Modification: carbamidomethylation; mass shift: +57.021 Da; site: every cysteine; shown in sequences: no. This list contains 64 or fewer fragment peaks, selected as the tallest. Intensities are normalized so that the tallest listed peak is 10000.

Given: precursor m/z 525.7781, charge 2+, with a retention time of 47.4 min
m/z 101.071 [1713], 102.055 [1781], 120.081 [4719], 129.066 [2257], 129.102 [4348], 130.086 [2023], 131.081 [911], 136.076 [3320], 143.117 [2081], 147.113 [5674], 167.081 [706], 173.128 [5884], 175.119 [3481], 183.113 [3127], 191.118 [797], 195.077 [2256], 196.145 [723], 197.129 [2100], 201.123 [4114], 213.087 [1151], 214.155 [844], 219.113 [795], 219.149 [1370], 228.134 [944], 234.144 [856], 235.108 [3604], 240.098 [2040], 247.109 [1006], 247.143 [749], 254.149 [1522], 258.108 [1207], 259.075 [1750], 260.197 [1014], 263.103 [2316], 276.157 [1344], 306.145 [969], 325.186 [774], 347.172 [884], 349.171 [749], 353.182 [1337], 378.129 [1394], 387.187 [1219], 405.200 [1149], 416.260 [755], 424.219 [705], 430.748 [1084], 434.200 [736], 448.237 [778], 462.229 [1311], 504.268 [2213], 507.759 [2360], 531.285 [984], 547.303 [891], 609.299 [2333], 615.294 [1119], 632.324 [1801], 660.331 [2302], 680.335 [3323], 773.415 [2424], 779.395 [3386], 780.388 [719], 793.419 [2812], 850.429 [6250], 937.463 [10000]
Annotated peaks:
147.113: y1 +K
276.157: y2 +E
405.200: y3 +E
504.268: y4 +V
632.324: y5 +Q
779.395: y6 +F
850.429: y7 +A
937.463: y8 +S
201.123: b2 +IS
129.102: y1-H2O
130.086: y1-NH3
387.187: y3-H2O
615.294: y5-NH3
183.113: b2-H2O
254.149: b3-H2O
173.128: a2
191.118: internal-AF-CO
219.113: internal-AF
228.134: internal-QV
306.145: internal-SAF
347.172: internal-AFQ
434.200: internal-SAFQ
101.071: immonium Q
102.055: immonium E
120.081: immonium F
Peptide call: ISAFQVEEK
Posterior probability: 0.99
Calculated monoisotopic mass: 1049.5393 Da; Precursor error: +2.2 ppm; Matched intensity: 52%; Bonds covered: 8 of 8; Protein match: N-acetyltransferase domain-containing protein (AXG93_1952s1120, A0A176WNW5); Residues: 404-412; Protein's organism: Marchantia polymorpha; Residues whose order the peaks leave open: none
Probable co-eluting peptide: EQLAFATDR, 2+, precursor 525.77. Ions: y1 175.119, b2 258.108, y4 462.229, y5 609.299, y6 680.335, y7 793.419

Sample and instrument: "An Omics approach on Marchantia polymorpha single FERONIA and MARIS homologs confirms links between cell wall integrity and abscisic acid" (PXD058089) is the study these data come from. Organism(s): Marchantia polymorpha. Experimental condition: run type: fraction series; material: thallus with rhizoids; pooled conditions: Tak-1, Tak-2, Mpfer-1, Mpmri-1; extract: strong cation exchange fractionation; fraction: SCX fraction 5. Proteolysis: trypsin. Fragmentation was carried out by HCD, with Q Exactive Plus as the instrument.